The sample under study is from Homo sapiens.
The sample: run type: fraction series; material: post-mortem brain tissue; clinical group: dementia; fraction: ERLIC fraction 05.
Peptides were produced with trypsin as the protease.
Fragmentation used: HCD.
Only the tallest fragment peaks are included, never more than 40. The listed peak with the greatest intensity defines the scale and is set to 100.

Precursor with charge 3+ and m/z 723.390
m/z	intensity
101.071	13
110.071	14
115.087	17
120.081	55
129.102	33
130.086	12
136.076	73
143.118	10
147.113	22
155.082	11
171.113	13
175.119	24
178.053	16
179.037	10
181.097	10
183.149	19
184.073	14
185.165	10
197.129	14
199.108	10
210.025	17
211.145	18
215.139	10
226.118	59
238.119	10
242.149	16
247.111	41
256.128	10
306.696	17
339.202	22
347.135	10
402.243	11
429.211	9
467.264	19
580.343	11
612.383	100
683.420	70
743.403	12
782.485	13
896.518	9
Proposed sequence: C(cam)LPQIQ(deam)LYGPTNVAPIINR [toss-up, 45%] or C(cam)LPQ(deam)IQLYGPTNVAPIINR [long shot, 30%] or C(cam)LPQIQLYGPTN(deam)VAPIINR [long shot, 10%]
From protein: Copine-6 (CPNE6, O95741) | Taxon: Homo sapiens | Observed mass: 2167.148 Da
Fragment assignments for the leading candidate: 175.12 [y1], 402.24 [y3], 612.38 [y5], 306.70 [y5++], 683.42 [y6], 782.49 [y7], 896.52 [y8], 238.12 [int GPT-H2O], 256.13 [int GPT], 339.20 [int LPQ], 101.07 [Q immonium], 136.08 [Y immonium]